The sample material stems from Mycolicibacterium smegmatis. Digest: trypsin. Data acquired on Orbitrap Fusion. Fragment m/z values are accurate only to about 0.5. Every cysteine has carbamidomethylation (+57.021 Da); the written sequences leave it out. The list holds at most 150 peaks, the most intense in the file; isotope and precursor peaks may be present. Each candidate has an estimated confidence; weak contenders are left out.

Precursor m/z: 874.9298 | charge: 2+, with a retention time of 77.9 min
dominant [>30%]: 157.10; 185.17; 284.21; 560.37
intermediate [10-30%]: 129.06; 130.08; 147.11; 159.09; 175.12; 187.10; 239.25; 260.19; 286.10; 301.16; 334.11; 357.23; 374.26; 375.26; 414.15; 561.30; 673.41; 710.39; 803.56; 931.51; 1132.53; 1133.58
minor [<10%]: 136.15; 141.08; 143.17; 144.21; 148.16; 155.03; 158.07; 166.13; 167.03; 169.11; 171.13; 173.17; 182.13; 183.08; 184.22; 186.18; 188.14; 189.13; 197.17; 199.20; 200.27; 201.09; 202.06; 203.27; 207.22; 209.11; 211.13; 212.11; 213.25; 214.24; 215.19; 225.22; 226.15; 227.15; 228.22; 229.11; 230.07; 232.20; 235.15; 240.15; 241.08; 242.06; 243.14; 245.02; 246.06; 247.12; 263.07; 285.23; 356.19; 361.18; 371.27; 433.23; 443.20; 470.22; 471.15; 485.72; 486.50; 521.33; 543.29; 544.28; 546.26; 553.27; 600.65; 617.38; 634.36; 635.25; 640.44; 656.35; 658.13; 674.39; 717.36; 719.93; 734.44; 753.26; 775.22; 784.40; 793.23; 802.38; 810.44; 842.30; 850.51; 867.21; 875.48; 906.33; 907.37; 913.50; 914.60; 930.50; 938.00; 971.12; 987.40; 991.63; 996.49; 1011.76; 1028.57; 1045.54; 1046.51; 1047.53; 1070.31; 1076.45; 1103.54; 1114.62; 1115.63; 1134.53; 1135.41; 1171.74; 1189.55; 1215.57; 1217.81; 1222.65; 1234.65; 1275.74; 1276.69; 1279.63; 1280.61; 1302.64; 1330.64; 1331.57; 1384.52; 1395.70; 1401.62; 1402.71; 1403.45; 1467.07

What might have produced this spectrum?
* ALVADM[Oxidation]SDQEIWNLK: secure

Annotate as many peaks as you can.
129.06  y_1-H2O
147.11  y_1
157.10  a_2
159.09  immonium W
185.17  b_2
260.19  y_2
284.21  b_3
356.19  y_3-H2O
357.23  y_3-NH3
374.26  y_3
470.22  b_5
543.29  y_4-NH3
560.37  y_4
561.30  y_4 isotope
617.38  b_6
656.35  y_5-NH3
673.41  y_5
674.39  y_5 isotope
784.40  y_6-H2O
802.38  y_6
913.50  y_7-NH3
930.50  y_7
1045.54  y_8
1076.45  b_10
1114.62  y_9-H2O
1115.63  y_9-NH3
1132.53  y_9
1133.58  y_9 isotope
1189.55  b_11
1279.63  y_10

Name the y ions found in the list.
y1, y2, y3, y4, y5, y6, y7, y8, y9 and y10.